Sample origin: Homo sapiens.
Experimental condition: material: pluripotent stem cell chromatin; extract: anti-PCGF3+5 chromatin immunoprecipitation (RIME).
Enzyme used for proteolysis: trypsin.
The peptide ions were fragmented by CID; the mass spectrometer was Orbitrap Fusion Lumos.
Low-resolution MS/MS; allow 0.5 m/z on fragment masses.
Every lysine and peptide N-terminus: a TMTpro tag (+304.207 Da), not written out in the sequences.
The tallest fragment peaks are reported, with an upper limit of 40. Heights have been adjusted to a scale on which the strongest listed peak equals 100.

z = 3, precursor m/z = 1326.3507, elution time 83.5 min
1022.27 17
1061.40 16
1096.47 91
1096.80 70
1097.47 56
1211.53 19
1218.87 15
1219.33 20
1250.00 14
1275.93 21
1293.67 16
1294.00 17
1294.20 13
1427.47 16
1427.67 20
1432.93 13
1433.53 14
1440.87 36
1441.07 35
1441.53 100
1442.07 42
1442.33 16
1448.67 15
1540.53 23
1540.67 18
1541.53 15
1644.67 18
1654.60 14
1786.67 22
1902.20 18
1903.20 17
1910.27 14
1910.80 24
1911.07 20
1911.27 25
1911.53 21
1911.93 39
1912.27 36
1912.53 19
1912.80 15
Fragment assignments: b6 = 1022.27; y7 or y16(2+) = 1096.47; y8 = 1211.53; y18(2+) = 1219.33; y19(2+) = 1275.93; b9 = 1427.67; b21(2+) = 1441.53; b10 = 1540.53; y25(2+) = 1644.67; b11 = 1654.60
Sequences that fit:
1. EQQNAFYEILNMPNLNEEQRN(deam)GFIQSLK (prob. 0.85)
Mods: deamidation on N21; Elemental formula: C163[13C]14H276N42[15N]4O55S; Calculated monoisotopic mass: 3976.0286 Da; Precursor mass error: +0.4 ppm; Intensity explained: 33%; Cleavages seen: 7 of 27; Species: Staphylococcus aureus; Precursor neutral mass: 3976.030 Da; Order taken from the database: E1-Q3, N4-F6, Y7-I9, M12-R20, G22-K28